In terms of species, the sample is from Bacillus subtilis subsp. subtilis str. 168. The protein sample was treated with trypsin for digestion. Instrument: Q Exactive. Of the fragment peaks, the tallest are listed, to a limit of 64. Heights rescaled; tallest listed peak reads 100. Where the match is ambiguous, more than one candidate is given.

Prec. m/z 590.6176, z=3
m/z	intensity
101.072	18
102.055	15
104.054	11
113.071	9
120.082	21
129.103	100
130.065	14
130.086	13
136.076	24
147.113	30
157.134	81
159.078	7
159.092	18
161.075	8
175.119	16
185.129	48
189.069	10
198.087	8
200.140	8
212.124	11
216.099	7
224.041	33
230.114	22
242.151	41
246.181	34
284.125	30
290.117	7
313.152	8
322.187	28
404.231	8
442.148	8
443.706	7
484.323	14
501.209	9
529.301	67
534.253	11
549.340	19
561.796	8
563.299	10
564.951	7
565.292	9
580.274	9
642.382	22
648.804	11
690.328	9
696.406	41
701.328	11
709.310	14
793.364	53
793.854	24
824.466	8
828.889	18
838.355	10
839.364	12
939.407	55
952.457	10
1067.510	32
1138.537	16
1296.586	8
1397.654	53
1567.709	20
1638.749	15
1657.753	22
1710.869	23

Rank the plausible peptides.
LAGMTGTAKTEEEEFR
Certainty: high, 99%
Other contenders: none close

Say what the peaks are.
{"102.055": "imm E", "104.054": "imm M", "120.082": "imm F", "157.134": "a2", "159.078": "int(TG)", "161.075": "int(GM-CO)", "175.119": "y1", "185.129": "b2", "189.069": "int(GM)", "200.140": "int(AK)", "230.114": "int(GTA)", "242.151": "b3", "290.117": "int(GMT)", "322.187": "y2", "534.253": "y8++", "580.274": "y4", "648.804": "y11++", "690.328": "y12-H2O++", "709.310": "y5", "793.364": "y14++", "828.889": "y15++", "838.355": "y6", "939.407": "y7", "1067.510": "y8", "1138.537": "y9", "1397.654": "y12", "1567.709": "y14-H2O", "1638.749": "y15-H2O"}